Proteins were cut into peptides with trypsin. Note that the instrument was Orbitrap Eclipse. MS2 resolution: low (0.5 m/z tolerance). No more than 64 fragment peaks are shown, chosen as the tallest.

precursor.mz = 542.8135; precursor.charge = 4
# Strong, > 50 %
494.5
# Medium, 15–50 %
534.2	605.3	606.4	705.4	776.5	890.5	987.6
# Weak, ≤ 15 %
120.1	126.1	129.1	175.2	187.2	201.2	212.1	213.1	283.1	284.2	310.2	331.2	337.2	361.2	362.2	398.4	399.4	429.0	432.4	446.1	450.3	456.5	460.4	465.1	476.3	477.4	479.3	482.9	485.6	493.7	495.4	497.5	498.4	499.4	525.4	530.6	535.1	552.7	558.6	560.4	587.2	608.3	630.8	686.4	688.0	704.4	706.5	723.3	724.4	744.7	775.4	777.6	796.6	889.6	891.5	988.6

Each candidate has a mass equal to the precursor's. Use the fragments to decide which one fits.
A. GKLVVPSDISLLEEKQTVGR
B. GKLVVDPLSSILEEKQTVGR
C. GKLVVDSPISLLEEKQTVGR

Best fit: A
Looking at matched b and y ions, we get 15 for A, 12 for B and 13 for C.

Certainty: 0.99
Assignments: 494.5 b14^3+, 587.2 y10^2+, 630.8 y11^2+, 530.6 y9^2+, 704.4 y19^3+, 497.5 b5, 398.4 b4, 175.2 y1, 479.3 b5-H2O, 744.7 y13^2+, 560.4 y5, 432.4 y4, 331.2 y3